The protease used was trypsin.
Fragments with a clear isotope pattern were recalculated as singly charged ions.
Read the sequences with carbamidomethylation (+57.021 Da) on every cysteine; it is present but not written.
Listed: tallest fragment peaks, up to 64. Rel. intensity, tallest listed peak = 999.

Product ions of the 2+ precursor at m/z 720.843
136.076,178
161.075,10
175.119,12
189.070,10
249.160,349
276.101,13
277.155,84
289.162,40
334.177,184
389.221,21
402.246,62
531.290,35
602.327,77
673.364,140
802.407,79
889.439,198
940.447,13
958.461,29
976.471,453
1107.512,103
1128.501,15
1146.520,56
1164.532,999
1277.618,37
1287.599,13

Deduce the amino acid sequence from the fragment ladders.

For precursor m/z 720.843 and charge 2+: neutral mass 1439.671 Da.

We read the y series from the C-terminus, starting from water plus a proton (19.018):
y1 175.119: +156.101 = R
y? 289.162: +114.043 = possibly N, or G + G
y? 402.246: +113.084 = L/I
y? 531.290: +129.044 = E
y? 602.327: +71.037 = A
y? 673.364: +71.037 = A
y? 802.407: +129.043 = E
y? 889.439: +87.032 = S
y? 976.471: +87.032 = S
y? 1107.512: +131.041 = M
y? 1164.532: +57.020 = G
y? 1277.618: +113.086 = L/I
Beyond the last y ion, up to the whole peptide (MH+): 163.06 = Y

Stepping through the b ions from the N-terminus, beginning from a proton (1.007):
b2 277.155: +276.148 = perhaps L/I + Y (order unknown)
b3 334.177: +57.022 = G

Together the steps give YLGMSSEAAEL[gap 114.043]R, with each open stretch written as its mass. I and L are not distinguished.

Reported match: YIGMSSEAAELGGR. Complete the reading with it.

GG weighs 114.043, for the gap of 114.043.
The peptide's calculated mass is 1439.671 Da.

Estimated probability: 0.99
Interpreted peaks: y1 = 175.119, y3 = 289.162, y4 = 402.246, y5 = 531.290, y6 = 602.327, y7 = 673.364, y8 = 802.407, y9 = 889.439, y10 = 976.471, y11 = 1107.512, y12 = 1164.532, y13 = 1277.618, b2 = 277.155, b3 = 334.177, y10-18 = 958.461, y12-18 = 1146.520, a2 = 249.160, GM-28 internal = 161.075, GM internal = 189.070, GMS internal = 276.101, immonium Y = 136.076